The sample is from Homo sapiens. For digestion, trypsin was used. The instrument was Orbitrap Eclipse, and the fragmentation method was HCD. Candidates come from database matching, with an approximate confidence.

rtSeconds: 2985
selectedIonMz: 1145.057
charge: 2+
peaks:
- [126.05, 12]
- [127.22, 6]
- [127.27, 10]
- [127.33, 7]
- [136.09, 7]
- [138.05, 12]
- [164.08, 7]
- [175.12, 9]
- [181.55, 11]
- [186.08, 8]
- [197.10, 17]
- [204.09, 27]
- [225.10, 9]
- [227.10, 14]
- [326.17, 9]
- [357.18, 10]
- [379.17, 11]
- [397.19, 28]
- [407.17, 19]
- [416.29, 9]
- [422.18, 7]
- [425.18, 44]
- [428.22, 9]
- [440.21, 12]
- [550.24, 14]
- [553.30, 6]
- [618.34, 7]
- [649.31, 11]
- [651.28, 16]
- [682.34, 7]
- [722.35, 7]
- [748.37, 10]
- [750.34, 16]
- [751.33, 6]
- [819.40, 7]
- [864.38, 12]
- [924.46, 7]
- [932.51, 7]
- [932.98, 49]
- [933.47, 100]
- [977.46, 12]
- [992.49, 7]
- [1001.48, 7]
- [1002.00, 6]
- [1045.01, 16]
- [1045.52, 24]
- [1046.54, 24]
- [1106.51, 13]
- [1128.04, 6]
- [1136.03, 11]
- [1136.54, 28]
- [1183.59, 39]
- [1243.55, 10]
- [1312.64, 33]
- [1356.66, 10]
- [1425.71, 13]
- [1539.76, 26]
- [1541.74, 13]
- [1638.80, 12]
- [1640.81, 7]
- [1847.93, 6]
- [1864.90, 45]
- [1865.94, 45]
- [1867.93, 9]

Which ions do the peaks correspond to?
y1 at 175.12; y3 at 422.18; y4 at 550.24; y5 at 649.31; y6 at 748.37; y8 at 933.47; y9 at 1046.54; y10 at 1183.59; y11 at 1312.64; y12 at 1425.71; y13 at 1539.76; y16 at 1864.90; y16(2+) at 932.98; y17(2+) at 1001.48; y18(2+) at 1045.01; b4 at 425.18; b6 at 651.28; b7 at 750.34; b8 at 864.38; b9 at 977.46; b10 at 1106.51; b11 at 1243.55; b12 at 1356.66; b14 at 1541.74; b15 at 1640.81; b17 at 1867.93; y16-17 at 1847.93; y16-17(2+) at 924.46; y17-18(2+) at 992.49; b4-18 at 407.17; a7 at 722.35; precursor-18(2+) at 1136.03; precursor-17(2+) at 1136.54; internal SH-28 at 197.10; internal SH at 225.10; internal PE at 227.10; internal PEV at 326.17; internal NIE at 357.18; internal PEVN at 440.21; internal PEVNIE at 682.34; y18(2+)+i at 1045.52

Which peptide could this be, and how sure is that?
AESHPEVNIEHLGQVVQC(cam)SR (almost certain, 99%)

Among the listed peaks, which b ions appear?
b4, b6, b7, b8, b9, b10, b11, b12, b14, b15 and b17.

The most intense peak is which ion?
The peak at m/z 933.47 belongs to y8, i.e. the last 8 residues (GQVVQCSR), charge 1+.

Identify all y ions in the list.
y1, y3, y4, y5, y6, y8, y9, y10, y11, y12, y13, y16, y17 and y18.